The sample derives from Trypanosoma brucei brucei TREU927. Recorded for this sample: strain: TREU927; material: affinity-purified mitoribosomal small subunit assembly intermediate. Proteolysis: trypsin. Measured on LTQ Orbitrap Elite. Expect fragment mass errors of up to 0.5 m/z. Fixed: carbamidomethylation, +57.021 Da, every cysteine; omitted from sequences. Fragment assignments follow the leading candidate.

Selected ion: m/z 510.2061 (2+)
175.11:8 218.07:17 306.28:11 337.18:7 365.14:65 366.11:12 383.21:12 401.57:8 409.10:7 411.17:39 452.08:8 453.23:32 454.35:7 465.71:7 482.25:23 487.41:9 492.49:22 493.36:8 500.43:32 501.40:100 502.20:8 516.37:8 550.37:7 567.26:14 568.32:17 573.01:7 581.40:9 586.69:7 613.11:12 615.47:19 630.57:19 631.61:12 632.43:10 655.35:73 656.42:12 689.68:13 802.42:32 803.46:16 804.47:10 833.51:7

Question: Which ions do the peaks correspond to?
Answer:
y1	175.11
y2	306.28
y3	453.23
y4	568.32
y5	655.35
y6	802.42
b2	218.07
b3	365.14
b4	452.08
b5	567.26
y4-H2O	550.37
a3	337.18
parent-H2O^2+	501.40
b3 iso1	366.11
y3 iso1	454.35
y5 iso1	656.42
y6 iso1	803.46

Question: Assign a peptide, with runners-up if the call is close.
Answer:
#1 CGFSDFMR, 99%

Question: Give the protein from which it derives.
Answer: Uncharacterized protein (Tb10.70.7650, Q38CI0), residues 372 to 379.

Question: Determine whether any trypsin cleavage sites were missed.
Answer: Zero.